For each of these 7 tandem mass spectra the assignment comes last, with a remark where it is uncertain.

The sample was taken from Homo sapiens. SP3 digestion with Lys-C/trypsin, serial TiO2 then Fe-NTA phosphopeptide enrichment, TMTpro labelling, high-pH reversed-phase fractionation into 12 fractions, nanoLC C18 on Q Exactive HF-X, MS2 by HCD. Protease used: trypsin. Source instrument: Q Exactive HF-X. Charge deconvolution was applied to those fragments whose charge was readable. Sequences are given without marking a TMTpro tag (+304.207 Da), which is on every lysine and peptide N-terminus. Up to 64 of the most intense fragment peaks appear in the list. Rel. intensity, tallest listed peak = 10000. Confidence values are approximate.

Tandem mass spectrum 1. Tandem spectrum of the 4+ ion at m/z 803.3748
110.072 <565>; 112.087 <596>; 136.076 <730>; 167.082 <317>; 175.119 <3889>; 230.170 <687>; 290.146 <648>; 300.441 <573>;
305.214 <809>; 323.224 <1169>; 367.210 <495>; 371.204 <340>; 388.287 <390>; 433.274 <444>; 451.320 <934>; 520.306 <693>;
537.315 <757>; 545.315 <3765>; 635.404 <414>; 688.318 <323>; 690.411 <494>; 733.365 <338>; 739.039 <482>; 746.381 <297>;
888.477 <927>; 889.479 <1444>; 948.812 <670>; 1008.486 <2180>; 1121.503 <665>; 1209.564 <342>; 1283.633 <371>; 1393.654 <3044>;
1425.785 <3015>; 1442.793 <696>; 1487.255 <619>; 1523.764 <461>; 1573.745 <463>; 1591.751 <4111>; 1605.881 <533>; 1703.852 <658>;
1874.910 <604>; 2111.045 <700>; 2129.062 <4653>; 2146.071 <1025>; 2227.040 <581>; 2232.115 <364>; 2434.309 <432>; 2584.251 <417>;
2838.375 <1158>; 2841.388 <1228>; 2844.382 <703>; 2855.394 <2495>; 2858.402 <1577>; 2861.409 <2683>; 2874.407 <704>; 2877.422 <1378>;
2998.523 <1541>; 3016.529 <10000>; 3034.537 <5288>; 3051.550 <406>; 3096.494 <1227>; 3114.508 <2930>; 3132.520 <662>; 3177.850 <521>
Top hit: QSLGES(ph)PRTLSPT(ph)PSAEGYQDVRDR (confidence 25%); alternatively QSLGES(ph)PRTLSPTPS(ph)AEGYQDVRDR (confidence 25%); alternatively QSLGES(ph)PRTLS(ph)PTPSAEGYQDVRDR (confidence 15%); alternatively QSLGESPRTLS(ph)PTPS(ph)AEGYQDVRDR (confidence 5%)
The fragments leave the site open.
Identified fragments under the best match: 112.087 is imm(R-NH3) | 136.076 is imm(Y) | 175.119 is y1 | 290.146 is y2 | 305.214 is whole tag | 433.274 is b1 | 520.306 is b2 | 545.315 is y4 | 688.318 is y12-NH3++ | 690.411 is b4 | 888.477 is b6-H3PO4 | 1008.486 is y8 | 1121.503 is b18-H2O++ | 1442.793 is b11-H3PO4

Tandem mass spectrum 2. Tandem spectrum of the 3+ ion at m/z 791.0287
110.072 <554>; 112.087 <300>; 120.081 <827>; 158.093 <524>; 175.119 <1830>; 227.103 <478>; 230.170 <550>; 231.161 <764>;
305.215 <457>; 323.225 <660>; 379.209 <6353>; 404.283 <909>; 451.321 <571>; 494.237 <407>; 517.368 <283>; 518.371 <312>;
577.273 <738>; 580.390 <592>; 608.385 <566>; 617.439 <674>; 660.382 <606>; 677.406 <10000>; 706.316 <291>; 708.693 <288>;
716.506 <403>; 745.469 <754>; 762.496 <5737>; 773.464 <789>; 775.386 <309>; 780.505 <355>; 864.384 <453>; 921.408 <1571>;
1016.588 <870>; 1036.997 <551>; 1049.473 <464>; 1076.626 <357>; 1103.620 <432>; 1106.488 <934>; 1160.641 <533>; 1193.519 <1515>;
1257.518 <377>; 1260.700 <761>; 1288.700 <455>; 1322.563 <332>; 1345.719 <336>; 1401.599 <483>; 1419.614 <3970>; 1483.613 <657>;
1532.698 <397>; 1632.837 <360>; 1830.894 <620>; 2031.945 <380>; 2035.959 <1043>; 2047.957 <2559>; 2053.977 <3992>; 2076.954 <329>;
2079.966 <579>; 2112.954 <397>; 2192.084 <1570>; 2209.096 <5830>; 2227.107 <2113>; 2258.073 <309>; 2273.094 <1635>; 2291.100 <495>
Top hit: RFS(ph)IPESGQGGTEM(ox)DGFR (confidence 99%)
Identified fragments: 112.087 is imm(R-NH3) | 120.081 is imm(F) | 158.093 is y1-NH3 | 175.119 is y1 | 231.161 is b1++ | 305.215 is whole tag | 379.209 is y3 | 494.237 is y4 | 577.273 is y5-CH4SO | 580.390 is a2 | 608.385 is b2 | 677.406 is b3-H3PO4 | 706.316 is y6-CH4SO | 775.386 is b3 | 864.384 is y8-CH4SO | 921.408 is y9-CH4SO | 1016.588 is b6-H3PO4 | 1049.473 is y10-CH4SO | 1103.620 is b7-H3PO4 | 1106.488 is y11-CH4SO | 1160.641 is b8-H3PO4 | 1193.519 is y12-CH4SO | 1257.518 is y12 | 1288.700 is b9-H3PO4 | 1322.563 is y13-CH4SO | 1345.719 is b10-H3PO4 | 1419.614 is y14-CH4SO | 1483.613 is y14 | 1532.698 is y15-CH4SO | 1632.837 is b13-H3PO4

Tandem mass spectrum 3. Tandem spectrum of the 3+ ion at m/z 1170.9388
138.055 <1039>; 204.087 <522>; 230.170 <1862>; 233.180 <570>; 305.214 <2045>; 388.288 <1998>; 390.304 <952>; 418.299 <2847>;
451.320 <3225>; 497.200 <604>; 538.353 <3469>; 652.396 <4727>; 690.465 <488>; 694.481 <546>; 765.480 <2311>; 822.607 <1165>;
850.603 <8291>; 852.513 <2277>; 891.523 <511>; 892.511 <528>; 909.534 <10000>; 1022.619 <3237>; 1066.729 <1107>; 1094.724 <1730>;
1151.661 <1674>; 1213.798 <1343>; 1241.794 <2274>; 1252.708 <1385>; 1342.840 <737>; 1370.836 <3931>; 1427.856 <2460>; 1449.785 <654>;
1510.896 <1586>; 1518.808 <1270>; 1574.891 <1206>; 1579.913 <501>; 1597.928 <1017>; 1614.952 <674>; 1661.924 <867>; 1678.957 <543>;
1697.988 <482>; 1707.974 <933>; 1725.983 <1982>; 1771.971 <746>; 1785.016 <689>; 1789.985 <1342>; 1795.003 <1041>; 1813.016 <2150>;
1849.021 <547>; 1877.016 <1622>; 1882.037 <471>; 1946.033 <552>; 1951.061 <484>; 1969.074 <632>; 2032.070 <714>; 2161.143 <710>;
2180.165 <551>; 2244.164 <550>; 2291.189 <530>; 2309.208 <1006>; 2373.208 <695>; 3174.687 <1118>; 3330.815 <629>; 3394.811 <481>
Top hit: LKPFFEGM(ox)SQSSS(ph)QTEIGSLNSK (confidence 60%); alternatively LKPFFEGM(ox)SQSS(ph)SQTEIGSLNSK (confidence 35%)
The fragments leave the site open.
Identified fragments under the best match: 305.214 is whole tag | 390.304 is a1 | 418.299 is b1 | 451.320 is y1 | 538.353 is y2 | 652.396 is y3 | 765.480 is y4 | 822.607 is a2 | 850.603 is b2 | 852.513 is y5 | 891.523 is y6-H2O | 892.511 is y6-NH3 | 909.534 is y6 | 1022.619 is y7 | 1066.729 is a4 | 1094.724 is b4 | 1151.661 is y8 | 1213.798 is a5 | 1241.794 is b5 | 1252.708 is y9 | 1342.840 is a6 | 1370.836 is b6 | 1427.856 is b7 | 1449.785 is y11-H3PO4 | 1510.896 is b8-CH4SO | 1574.891 is b8 | 1597.928 is b9-CH4SO | 1661.924 is b9 | 1725.983 is b10-CH4SO | 1771.971 is b10-H2O | 1789.985 is b10 | 1813.016 is b11-CH4SO | 1849.021 is a11 | 1877.016 is b11 | 1946.033 is b12-H2O | 2161.143 is b14-H3PO4

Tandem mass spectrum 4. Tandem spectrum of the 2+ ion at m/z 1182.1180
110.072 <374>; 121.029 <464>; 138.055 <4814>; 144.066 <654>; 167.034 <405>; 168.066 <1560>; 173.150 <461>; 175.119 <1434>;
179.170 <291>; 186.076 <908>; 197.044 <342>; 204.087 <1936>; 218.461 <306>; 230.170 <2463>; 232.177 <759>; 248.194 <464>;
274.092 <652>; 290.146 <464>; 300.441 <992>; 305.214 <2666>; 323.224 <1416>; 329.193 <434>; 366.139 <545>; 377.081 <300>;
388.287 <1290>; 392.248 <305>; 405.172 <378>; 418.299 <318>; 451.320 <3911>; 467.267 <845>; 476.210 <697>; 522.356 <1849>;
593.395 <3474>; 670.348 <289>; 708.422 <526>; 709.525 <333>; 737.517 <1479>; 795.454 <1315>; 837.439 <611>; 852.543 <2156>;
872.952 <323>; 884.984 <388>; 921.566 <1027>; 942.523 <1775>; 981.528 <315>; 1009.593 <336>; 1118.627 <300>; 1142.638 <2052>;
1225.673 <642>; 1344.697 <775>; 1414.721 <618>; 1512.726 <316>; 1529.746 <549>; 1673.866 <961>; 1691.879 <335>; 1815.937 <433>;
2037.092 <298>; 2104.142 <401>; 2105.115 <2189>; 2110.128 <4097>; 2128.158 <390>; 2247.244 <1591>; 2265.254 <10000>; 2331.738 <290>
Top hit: KDS(ph)SSEVFSDAAK (confidence 98%)
Identified fragments: 305.214 is whole tag | 451.320 is y1 | 522.356 is y2 | 593.395 is y3 | 708.422 is y4 | 709.525 is a1 | 737.517 is b1 | 795.454 is y5 | 852.543 is b2 | 921.566 is b3-H3PO4 | 942.523 is y6 | 1344.697 is y10

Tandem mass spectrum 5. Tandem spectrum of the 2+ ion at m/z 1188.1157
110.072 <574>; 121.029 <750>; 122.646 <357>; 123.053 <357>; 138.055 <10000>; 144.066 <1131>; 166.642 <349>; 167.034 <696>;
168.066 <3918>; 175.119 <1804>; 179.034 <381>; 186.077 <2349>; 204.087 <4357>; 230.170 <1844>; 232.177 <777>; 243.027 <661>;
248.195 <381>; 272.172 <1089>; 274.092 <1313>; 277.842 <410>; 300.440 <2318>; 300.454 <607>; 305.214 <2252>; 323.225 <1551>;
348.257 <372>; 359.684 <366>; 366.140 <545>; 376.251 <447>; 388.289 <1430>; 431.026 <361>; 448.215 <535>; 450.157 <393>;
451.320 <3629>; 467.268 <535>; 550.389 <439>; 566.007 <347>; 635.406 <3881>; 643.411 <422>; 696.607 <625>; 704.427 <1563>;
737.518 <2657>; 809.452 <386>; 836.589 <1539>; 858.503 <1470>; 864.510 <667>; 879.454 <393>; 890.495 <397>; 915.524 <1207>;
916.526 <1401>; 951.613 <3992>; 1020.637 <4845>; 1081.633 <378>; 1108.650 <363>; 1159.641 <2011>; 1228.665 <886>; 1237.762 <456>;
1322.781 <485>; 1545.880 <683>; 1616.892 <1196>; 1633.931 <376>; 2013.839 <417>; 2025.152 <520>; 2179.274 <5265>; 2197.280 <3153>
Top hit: KVDS(ph)PFGPGS(ph)PSK (confidence 99%)
Identified fragments: 305.214 is whole tag | 451.320 is y1 | 635.406 is y3 | 704.427 is y4-H3PO4 | 737.518 is b1 | 836.589 is b2 | 858.503 is y6-H3PO4 | 915.524 is y7-H3PO4 | 916.526 is y7-H3PO4 iso1 | 951.613 is b3 | 1020.637 is b4-H3PO4 | 1159.641 is y9-H3PO4

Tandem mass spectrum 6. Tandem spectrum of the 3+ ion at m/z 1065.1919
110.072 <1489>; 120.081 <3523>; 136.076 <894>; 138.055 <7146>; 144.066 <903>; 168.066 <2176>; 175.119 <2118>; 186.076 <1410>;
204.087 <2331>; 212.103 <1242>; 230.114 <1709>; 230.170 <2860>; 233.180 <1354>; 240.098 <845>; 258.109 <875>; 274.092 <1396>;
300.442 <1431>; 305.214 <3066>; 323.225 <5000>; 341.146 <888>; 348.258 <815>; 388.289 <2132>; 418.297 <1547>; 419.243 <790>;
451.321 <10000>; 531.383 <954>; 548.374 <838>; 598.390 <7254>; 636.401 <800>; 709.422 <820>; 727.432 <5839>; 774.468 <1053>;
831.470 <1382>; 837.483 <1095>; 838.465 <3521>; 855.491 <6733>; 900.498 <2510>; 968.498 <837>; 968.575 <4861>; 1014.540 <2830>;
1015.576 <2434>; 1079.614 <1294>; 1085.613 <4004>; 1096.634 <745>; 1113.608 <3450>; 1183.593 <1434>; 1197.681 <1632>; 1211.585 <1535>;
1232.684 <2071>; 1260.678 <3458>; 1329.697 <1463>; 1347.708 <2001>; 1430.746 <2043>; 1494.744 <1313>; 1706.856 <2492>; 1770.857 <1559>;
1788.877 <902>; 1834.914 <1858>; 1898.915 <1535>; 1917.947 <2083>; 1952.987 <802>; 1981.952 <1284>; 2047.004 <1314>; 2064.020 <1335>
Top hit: RAGGANS(ph)NVFSM(ox)FEQTQIQEFK (confidence 99%)
Identified fragments: 120.081 is imm(F) | 212.103 is QT-H2O internal | 230.114 is QT internal | 240.098 is EQ-H2O internal | 258.109 is EQ internal | 305.214 is whole tag | 419.243 is y4-H2O++ | 451.321 is y1 | 598.390 is y2 | 709.422 is y3-H2O | 727.432 is y3 | 831.470 is b6 | 837.483 is y4-H2O | 838.465 is y4-NH3 | 855.491 is y4 | 900.498 is b7-H3PO4 | 968.575 is y5 | 1014.540 is b8-H3PO4 | 1079.614 is y6-NH3 | 1096.634 is y6 | 1113.608 is b9-H3PO4 | 1183.593 is a9 | 1197.681 is y7 | 1211.585 is b9 | 1260.678 is b10-H3PO4 | 1347.708 is b11-H3PO4 | 1494.744 is b12-H3PO4 | 1770.857 is b14-H3PO4 | 1898.915 is b15-H3PO4

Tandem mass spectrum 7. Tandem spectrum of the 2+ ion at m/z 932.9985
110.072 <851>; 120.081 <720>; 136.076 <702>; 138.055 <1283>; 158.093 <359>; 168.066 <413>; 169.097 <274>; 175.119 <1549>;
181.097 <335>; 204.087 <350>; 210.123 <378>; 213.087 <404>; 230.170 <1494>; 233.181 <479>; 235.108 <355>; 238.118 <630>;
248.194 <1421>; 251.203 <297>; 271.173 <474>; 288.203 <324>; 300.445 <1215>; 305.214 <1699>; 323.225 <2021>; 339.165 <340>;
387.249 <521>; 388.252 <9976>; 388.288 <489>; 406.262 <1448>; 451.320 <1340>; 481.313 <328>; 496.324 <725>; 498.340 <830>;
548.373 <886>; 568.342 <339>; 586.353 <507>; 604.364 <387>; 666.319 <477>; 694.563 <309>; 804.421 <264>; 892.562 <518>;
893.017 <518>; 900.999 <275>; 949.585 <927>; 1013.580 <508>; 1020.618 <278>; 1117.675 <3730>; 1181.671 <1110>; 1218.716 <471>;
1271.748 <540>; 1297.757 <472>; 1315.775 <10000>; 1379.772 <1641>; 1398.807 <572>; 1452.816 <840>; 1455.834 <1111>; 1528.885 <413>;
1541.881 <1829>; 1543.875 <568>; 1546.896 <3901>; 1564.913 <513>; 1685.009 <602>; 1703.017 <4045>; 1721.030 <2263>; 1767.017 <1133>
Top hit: T(ph)PTPAGPTIM(ox)PLIR (confidence 85%)
Identified fragments: 158.093 is y1-NH3 | 175.119 is y1 | 271.173 is y2-NH3 | 288.203 is y2 | 305.214 is whole tag | 481.313 is y4-NH3 | 498.340 is y4 | 586.353 is b3-H3PO4 | 666.319 is b3-H2O | 892.562 is y8-CH4SO | 900.999 is p-CH4SO++ | 949.585 is y9-CH4SO | 1013.580 is y9 | 1020.618 is y10-CH4SO | 1117.675 is y11-CH4SO | 1181.671 is y11 | 1218.716 is y12-CH4SO | 1315.775 is y13-CH4SO | 1379.772 is y13